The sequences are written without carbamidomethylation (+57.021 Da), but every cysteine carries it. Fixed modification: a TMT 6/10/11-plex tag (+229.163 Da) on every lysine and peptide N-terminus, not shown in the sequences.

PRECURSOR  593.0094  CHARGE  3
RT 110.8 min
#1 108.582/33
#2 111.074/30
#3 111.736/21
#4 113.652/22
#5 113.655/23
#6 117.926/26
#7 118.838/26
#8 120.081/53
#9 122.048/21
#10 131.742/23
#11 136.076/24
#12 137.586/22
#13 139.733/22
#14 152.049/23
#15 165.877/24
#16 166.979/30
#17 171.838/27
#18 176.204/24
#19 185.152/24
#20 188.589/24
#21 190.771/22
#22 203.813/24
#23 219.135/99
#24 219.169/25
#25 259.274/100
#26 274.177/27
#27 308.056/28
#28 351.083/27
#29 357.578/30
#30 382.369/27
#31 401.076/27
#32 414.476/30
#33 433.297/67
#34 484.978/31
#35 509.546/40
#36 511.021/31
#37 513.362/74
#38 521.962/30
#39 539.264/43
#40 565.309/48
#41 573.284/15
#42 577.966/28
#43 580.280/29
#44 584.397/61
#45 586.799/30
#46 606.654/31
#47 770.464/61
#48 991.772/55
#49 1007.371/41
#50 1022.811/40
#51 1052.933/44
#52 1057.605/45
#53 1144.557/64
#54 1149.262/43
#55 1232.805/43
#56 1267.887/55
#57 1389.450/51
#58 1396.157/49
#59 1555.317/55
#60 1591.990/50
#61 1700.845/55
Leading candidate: GILAADESTGSIGK - highly likely
PTMs: only the fixed ones
Elemental formula: C71[13C]8H135N17[15N]2O26
Mass error: +1.6 ppm
Backbone bonds with an ion: 4 of 13
Residues the ladder does not order: G1-L3, A5-D6, E7-I12, G13-K14
Marked peaks: 513.362 = b3 | 433.297 = y2 | 770.464 = b6 | 584.397 = b4

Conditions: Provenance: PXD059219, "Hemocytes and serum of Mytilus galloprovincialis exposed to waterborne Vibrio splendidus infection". The sample comes from Mytilus galloprovincialis. Digestion: trypsin. Acquired on LTQ Orbitrap Elite.